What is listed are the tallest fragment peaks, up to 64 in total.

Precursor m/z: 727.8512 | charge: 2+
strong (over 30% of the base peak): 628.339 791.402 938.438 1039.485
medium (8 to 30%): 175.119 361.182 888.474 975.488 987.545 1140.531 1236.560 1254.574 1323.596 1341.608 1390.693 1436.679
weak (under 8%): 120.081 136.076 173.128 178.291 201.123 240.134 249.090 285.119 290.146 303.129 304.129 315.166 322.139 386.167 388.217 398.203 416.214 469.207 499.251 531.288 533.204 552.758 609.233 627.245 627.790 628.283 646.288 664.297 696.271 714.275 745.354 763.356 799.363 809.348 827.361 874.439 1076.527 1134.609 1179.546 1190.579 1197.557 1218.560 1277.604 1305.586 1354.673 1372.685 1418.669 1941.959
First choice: LSGGTTM[Oxidation]YPGIADR
Confidence: tentative
Close rivals: LSGGTTM[Oxidation]YPGLADR - tentative
Mass alone cannot separate the I and L versions.
Peaks accounted for under the best match: y1 +R (175.119), y2 +D (290.146), y3 +A (361.182), y5 +GI (531.288), y6 +P (628.339), y7 +Y (791.402), y8 +M[Oxidation] (938.438), y9 +T (1039.485), y10 +T (1140.531), y11 +G (1197.557), y12 +G (1254.574), y12++ (627.790), y13 +S (1341.608), b2 +LS (201.123), b4 +GG (315.166), b5 +T (416.214), b7 +TM[Oxidation] (664.297), b8 +Y (827.361), y8-CH4SO (874.439), y9-CH4SO (975.488), y11-H2O (1179.546), y12-CH4SO (1190.579), y12-H2O (1236.560), y13-CH4SO (1277.604), y13-H2O (1323.596), b3-H2O (240.134), b5-H2O (398.203), b6-H2O (499.251), b7-H2O (646.288), b8-CH4SO (763.356), b8-H2O (809.348), a2 (173.128), a5 (388.217), a8 (799.363), TM[Oxidation] internal (249.090), SGGT internal (303.129), Y immonium (136.076)

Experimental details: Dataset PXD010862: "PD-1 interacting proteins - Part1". Organism: Mus musculus. Conditions of this sample: material: CD4+ effector T cells; extract: Strep-Tactin affinity purification of PD-1 complexes. Proteins were proteolysed with trypsin. Acquired on Orbitrap Fusion Lumos. Fragment peaks have been charge-reduced to 1+ wherever their charge could be determined.